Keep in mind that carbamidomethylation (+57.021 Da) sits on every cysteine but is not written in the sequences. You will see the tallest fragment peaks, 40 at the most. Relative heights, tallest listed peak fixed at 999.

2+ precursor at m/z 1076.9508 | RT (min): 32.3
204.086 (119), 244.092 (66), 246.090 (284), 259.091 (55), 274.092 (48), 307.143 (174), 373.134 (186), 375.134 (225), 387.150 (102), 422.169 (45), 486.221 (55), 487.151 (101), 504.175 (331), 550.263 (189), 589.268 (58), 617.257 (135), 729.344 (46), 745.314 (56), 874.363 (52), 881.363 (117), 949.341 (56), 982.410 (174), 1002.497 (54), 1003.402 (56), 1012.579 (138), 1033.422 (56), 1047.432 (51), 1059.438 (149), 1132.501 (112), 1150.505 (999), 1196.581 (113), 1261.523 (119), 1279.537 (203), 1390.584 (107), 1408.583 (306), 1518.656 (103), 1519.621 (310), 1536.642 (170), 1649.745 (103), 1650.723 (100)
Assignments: 244.09 (int(NE)), 246.09 (b2), 259.09 (int(EE)), 307.14 (y2), 373.13 (int(NEE)), 375.13 (b3), 387.15 (int(QEE)), 422.17 (y3), 486.22 (int(NEEI)), 487.15 (b4-NH3), 504.18 (b4), 550.26 (y4), 617.26 (b5), 745.31 (b6), 874.36 (b7), 881.36 (y7), 982.41 (y8), 1003.40 (b8), 1132.50 (y10-H2O), 1150.51 (y10), 1261.52 (y11-H2O), 1279.54 (y11), 1390.58 (y12-H2O), 1408.58 (y12), 1519.62 (y13-NH3), 1536.64 (y13)
Matches:
* MNEEIQEEPATSEDKDCK (secure, 99%)
PTMs: only the fixed ones
Theoretical neutral mass: 2151.8936 Da
Precursor error: -3.1 ppm
Explained intensity: 80%
Bond coverage: 12 of 17
Protein's organism: Mus musculus
Measured neutral mass: 2151.887 Da

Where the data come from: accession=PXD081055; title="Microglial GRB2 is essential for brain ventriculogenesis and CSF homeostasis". The sample comes from Mus musculus. The sample: material: whole brain; genotype: microglia-specific Grb2 knockout (Cx3cr1-Cre Grb2 fl/fl); health: hydrocephalus. Protein digestion was performed with trypsin. Instrument used: Q Exactive Plus. Fragmentation used: HCD.